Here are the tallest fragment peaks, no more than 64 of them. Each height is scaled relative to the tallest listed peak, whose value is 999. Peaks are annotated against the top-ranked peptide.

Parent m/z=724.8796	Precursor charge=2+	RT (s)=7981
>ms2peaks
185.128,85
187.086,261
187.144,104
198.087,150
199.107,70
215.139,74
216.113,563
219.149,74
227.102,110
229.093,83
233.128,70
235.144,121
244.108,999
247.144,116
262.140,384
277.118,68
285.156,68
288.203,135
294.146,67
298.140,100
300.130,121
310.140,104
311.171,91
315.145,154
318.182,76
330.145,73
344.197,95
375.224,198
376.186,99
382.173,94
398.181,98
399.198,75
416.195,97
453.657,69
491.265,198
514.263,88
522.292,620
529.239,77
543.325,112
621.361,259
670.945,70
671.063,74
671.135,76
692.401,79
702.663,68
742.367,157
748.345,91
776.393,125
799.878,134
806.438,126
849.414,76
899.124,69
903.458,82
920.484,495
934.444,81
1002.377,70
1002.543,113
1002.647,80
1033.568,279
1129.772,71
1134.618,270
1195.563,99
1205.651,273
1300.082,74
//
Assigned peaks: [(187.144, "internal TL-CO"), (215.139, "internal TL"), (216.113, "a2"), (219.149, "internal VF-CO"), (229.093, "internal NN"), (244.108, "b2"), (247.144, "internal VF"), (262.140, "y2"), (285.156, "internal NAV"), (300.130, "internal NNA"), (315.145, "b3"), (318.182, "internal AVF"), (375.224, "y3"), (376.186, "internal FID"), (398.181, "b4-H2O"), (399.198, "internal NNAV"), (416.195, "b4"), (522.292, "y4"), (621.361, "y5"), (692.401, "y6"), (806.438, "y7"), (903.458, "y8-NH3"), (920.484, "y8"), (1033.568, "y9"), (1134.618, "y10"), (1205.651, "y11")]
Putative peptide: GWATLNNAVFIDK
Posterior probability: 0.99
Close rivals: none found
Modified residues: none
Theoretical neutral mass: 1447.7460 Da
Error: -0.9 ppm
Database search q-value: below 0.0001
Protein: Pentapeptide repeat family protein (CT2067, Q8KAT8)
Measured neutral mass: 1447.745 Da

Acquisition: The biological source of the sample is Chlorobaculum tepidum TLS. Experimental condition: material: whole cell lysate; time: 20 hours post incubation. The digest was prepared with trypsin. Fragmentation | HCD.